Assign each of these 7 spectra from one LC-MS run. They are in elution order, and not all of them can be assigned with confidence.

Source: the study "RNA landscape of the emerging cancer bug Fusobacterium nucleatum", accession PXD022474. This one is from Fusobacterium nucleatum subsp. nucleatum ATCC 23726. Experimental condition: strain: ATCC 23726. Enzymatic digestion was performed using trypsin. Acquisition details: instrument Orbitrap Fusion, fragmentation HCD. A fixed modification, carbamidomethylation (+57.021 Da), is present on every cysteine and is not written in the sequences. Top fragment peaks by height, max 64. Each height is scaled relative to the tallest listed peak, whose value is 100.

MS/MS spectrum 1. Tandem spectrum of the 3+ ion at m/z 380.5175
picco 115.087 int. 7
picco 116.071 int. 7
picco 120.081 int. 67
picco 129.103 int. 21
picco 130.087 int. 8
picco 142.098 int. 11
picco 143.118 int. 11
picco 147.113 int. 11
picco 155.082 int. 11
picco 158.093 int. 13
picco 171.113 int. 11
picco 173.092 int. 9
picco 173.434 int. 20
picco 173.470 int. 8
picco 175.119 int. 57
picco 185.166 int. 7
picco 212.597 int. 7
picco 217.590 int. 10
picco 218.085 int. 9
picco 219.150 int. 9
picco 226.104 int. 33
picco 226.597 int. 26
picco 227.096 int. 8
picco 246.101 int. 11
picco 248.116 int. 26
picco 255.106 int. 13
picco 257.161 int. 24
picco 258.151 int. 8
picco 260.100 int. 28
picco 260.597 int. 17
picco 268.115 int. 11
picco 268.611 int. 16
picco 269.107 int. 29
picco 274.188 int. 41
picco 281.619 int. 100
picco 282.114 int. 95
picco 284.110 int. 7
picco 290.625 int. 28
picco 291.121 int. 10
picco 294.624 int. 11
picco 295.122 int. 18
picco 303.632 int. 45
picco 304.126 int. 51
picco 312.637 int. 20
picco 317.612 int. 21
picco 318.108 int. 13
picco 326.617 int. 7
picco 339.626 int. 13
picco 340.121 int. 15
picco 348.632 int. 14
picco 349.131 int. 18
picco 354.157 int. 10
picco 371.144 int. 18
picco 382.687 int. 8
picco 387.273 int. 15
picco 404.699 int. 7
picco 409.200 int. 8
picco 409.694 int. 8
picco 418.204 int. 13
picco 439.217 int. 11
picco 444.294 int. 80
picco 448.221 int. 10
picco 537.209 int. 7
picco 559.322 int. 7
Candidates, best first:
* EAAGITDGLVR, carrying a calcium ion in place of two protons (+37.947 Da) at an undetermined site: weak, 40%
What each peak is:
y4 444.294
y1 175.119
y2 274.188
y5-NH3++ 290.625
y2-NH3 257.161
y3 387.273
y1-NH3 158.093
a2 173.092

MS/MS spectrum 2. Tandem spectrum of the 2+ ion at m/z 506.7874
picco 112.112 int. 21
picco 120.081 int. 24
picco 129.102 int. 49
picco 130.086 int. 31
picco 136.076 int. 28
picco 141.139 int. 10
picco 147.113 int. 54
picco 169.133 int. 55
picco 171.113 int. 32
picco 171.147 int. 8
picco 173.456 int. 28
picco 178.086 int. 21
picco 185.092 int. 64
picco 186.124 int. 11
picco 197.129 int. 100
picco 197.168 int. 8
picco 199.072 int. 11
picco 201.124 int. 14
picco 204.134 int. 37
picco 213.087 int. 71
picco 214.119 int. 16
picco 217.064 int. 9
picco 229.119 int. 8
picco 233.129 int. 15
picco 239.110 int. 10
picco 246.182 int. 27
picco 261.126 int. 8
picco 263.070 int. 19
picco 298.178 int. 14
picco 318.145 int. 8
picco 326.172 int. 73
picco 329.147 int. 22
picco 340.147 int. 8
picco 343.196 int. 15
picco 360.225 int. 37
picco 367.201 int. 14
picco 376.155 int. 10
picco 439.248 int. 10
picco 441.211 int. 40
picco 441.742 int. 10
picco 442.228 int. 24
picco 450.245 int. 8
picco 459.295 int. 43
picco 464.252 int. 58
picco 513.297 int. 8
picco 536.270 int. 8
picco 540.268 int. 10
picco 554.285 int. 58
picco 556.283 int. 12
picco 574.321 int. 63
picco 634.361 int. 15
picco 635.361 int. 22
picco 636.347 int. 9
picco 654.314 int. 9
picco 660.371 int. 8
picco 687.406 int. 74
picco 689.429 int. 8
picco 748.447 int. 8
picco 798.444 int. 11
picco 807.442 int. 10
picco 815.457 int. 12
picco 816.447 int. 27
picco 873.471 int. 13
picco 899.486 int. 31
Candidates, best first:
* [+26.0157]-LGELDVNVK: strong, 85%
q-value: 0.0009
Taxon: Fusobacterium nucleatum
What each peak is:
b2 197.129
y6 687.406
b3 326.172
y5 574.321
b5 554.285
a2 169.133
y1 147.113
y1-H2O 129.102
y4 459.295
y3 360.225
y1-NH3 130.086
y2 246.182
y7 816.447
internal-LDVN 442.228
internal-DVN 329.147
a1 112.112
internal-VN 214.119
y3-NH3 343.196
internal-LD-CO 201.124
a3 298.178
y8 873.471
y7-H2O 798.444
internal-VN-CO 186.124
b5-H2O 536.270
internal-LD 229.119

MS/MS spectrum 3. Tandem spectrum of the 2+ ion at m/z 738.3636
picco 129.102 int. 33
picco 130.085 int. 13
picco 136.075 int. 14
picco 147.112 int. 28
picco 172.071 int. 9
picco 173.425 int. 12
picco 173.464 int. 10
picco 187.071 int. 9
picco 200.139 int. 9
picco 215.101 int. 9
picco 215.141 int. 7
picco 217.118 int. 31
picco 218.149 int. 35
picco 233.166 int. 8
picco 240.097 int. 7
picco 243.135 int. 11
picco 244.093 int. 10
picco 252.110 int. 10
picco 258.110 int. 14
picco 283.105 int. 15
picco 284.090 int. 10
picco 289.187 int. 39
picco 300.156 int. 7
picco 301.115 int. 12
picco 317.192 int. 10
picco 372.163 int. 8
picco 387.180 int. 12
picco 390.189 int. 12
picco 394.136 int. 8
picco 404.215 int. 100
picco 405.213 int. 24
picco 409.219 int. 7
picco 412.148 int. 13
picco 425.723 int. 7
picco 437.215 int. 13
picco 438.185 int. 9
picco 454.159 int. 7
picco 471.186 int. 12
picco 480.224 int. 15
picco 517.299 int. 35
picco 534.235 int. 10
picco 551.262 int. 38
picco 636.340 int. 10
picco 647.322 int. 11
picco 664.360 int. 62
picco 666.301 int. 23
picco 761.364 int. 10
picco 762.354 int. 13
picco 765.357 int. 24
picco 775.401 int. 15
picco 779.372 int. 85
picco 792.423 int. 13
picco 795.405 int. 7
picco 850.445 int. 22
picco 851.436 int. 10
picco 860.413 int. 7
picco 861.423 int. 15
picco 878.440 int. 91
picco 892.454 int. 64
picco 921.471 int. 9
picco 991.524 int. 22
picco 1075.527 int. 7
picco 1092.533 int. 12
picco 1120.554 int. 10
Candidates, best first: no confident match

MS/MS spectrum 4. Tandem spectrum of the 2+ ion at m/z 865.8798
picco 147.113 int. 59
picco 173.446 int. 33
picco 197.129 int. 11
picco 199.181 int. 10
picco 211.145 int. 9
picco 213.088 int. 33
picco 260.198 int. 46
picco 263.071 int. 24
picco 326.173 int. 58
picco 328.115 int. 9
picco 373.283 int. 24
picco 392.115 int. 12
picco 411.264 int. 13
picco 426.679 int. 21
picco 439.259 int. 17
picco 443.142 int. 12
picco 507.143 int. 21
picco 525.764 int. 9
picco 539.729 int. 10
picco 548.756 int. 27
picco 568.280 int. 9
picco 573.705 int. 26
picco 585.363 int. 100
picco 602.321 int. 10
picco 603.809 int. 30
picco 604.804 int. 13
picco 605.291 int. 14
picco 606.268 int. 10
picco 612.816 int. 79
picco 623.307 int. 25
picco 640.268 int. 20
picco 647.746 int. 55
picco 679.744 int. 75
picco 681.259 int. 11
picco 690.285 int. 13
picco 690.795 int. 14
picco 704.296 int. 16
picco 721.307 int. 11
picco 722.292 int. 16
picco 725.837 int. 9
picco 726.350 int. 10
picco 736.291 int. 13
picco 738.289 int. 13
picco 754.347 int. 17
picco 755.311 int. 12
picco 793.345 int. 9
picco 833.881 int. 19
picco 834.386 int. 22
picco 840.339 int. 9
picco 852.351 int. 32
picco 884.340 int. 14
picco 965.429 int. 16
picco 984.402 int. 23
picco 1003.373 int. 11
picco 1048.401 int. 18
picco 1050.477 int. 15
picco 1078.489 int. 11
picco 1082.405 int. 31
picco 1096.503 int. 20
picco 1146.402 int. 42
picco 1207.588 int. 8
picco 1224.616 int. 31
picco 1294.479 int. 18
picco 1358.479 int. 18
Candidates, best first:
* M[+15.9949]DEDPLLYDPDIIK, carrying a calcium ion in place of two protons (+37.947 Da) at an undetermined site: strong, 90%
Taxon: Fusobacterium nucleatum
What each peak is:
y5 585.363
y10++ 612.816
y1 147.113
internal-DPL 326.173
y2 260.198
b9 1146.402
y10 1224.616
b9-CH4SO 1082.405
y10-H2O++ 603.809
b2 263.071
y3 373.283
p-CH4SO++ isotope 834.386
b4 507.143
internal-PLLYD[+37.9469] 640.268
p-CH4SO++ 833.881
b11-CH4SO 1294.479
b11 1358.479
internal-DPLL 439.259
b3 392.115
b4-CH4SO 443.142
y6-NH3 721.307
b3-CH4SO 328.115
y10-NH3 1207.588

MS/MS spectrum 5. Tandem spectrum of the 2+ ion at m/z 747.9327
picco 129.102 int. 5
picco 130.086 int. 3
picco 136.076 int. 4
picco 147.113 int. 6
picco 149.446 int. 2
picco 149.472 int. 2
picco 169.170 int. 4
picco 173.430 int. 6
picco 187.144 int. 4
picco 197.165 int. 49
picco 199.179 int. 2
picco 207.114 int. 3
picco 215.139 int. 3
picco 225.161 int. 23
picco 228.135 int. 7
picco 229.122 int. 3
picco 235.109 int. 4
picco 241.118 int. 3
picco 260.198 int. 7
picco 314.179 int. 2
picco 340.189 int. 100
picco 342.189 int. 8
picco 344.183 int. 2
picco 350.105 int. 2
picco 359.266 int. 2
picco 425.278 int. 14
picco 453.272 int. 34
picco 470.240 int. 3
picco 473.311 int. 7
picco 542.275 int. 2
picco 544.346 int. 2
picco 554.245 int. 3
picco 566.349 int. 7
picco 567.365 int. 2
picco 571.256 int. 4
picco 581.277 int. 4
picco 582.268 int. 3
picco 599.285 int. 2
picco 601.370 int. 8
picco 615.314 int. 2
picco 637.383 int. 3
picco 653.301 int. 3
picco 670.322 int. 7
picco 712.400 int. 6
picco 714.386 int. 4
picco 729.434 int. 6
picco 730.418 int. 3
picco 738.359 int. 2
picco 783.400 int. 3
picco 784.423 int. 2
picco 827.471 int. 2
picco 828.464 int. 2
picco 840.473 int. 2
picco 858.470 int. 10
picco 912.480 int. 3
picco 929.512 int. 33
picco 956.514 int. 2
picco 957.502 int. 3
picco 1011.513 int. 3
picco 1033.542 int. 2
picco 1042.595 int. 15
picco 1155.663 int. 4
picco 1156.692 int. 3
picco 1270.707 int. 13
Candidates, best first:
* [+26.0157]-VVDLIAEQGANVIK: strong, 85%
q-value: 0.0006
Taxon: Fusobacterium nucleatum
What each peak is:
b3 340.189
a2 197.165
b4 453.272
y9 929.512
b2 225.161
y10 1042.595
a4 425.278
y12 1270.707
y8 858.470
y6 601.370
b5 566.349
y4 473.311
y2 260.198
y7-NH3 712.400
y7 729.434
y1 147.113
y1-H2O 129.102
y11 1155.663
y9-NH3 912.480
y1-NH3 130.086
y3 359.266
y5 544.346

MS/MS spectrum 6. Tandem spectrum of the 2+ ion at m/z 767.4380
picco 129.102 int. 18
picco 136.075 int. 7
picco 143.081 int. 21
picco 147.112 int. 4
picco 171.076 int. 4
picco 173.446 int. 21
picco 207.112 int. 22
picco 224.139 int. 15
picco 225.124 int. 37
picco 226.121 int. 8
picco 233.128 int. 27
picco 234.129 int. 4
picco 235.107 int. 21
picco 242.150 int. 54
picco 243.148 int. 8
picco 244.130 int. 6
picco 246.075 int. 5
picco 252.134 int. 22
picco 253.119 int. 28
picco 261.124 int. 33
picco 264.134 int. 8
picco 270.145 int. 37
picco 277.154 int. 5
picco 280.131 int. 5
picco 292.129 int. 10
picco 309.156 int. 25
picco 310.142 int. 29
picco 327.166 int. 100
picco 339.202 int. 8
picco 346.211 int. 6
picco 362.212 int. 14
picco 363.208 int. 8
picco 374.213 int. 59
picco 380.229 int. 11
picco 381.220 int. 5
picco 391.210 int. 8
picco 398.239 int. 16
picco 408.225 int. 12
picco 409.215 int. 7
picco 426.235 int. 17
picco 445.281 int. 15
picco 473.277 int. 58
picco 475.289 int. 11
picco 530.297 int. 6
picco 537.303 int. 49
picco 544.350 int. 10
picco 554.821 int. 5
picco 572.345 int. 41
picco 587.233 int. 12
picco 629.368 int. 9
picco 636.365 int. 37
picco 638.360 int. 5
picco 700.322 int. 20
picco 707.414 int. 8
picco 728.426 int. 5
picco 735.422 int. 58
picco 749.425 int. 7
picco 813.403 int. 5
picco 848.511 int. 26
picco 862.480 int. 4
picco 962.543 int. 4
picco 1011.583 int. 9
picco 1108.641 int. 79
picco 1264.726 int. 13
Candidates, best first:
* [+42.0106]-QVGVPYIVVYLNK: very weak, 35%
What each peak is:
b3 327.166
y9 1108.641
internal-VPYI 473.277
a2 242.150
y4 537.303
internal-PYIVV 572.345
b2 270.145
y5 636.365
internal-PY 261.124
b3-NH3 310.142
b2-NH3 253.119
internal-PY-CO 233.128
y7 848.511
b3-H2O 309.156
b2-H2O 252.134
a1 143.081
y1-H2O 129.102
b4 426.235
a4 398.239
y11 1264.726
b4-H2O 408.225
internal-YIVV 475.289
y8 1011.583
b4-NH3 409.215
imm. Y 136.075
y2-NH3 244.130
internal-YI 277.154
y9++ 554.821
b1 171.076
y1 147.112

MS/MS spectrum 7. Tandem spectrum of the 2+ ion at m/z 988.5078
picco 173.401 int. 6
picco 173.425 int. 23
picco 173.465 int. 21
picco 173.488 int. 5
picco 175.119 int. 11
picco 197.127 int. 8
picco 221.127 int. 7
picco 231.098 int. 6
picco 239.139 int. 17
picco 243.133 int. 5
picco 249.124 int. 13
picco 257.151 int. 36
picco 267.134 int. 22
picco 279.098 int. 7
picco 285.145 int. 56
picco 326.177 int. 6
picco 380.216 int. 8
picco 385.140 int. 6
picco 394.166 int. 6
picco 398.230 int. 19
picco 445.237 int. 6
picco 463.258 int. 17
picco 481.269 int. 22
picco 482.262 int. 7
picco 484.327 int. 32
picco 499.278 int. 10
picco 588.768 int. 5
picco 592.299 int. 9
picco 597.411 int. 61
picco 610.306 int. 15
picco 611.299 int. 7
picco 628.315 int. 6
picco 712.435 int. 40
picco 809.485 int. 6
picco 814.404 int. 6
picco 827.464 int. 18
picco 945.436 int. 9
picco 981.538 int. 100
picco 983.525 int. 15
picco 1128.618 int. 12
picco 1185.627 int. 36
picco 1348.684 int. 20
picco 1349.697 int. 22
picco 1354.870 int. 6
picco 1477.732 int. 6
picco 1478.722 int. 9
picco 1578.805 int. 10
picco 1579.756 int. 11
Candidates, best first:
* [+42.0106]-ELLTEYGFPGDDIPVIR: moderate, 75%
What each peak is:
y9 981.538
y5 597.411
b2 285.145
y6 712.435
y11 1185.627
a2 257.151
y4 484.327
y12 isotope 1349.697
b4-H2O 481.269
b2-H2O 267.134
y12 1348.684
b3 398.230
y7 827.464
b5-H2O 610.306
y10 1128.618
y1 175.119
b4 499.278
y14 1578.805
b3-H2O 380.216
internal-PV 197.127
y9-H2O++ 482.262
b5 628.315
y13 1477.732
internal-TE 231.098